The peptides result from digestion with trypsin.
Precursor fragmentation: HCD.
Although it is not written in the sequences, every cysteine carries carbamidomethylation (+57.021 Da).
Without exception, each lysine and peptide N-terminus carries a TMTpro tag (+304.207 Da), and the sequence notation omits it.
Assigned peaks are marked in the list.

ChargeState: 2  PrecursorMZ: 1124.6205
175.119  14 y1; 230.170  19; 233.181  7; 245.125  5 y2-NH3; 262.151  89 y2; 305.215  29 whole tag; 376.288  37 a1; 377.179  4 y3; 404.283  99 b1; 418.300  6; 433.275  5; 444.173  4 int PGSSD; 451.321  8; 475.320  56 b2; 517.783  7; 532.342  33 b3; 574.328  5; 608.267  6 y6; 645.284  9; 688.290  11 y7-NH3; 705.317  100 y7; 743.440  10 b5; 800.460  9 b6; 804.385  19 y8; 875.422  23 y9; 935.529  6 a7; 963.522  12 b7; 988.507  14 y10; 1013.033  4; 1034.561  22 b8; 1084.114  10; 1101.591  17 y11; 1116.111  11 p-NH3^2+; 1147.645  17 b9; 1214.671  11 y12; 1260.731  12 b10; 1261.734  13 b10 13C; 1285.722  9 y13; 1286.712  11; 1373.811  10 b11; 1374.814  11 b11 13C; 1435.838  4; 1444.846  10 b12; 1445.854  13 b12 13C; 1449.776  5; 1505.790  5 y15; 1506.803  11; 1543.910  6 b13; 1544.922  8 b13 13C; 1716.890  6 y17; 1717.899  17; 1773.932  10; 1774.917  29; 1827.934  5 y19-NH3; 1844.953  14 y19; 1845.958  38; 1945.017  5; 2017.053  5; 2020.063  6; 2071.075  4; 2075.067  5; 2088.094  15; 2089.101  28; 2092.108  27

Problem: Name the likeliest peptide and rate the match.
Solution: VAGPNGYAILLAVPGSSDSR, probability 99%

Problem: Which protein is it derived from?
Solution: RNA-binding protein 15 (RBM15, Q96T37, Homo sapiens), residues 851 to 870.

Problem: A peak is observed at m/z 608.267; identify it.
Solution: m/z 608.267 represents y6, namely the last 6 residues (GSSDSR), charge 1+.

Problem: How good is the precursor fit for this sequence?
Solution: Calculated m/z 1124.6165 implies an error of +3.6 ppm.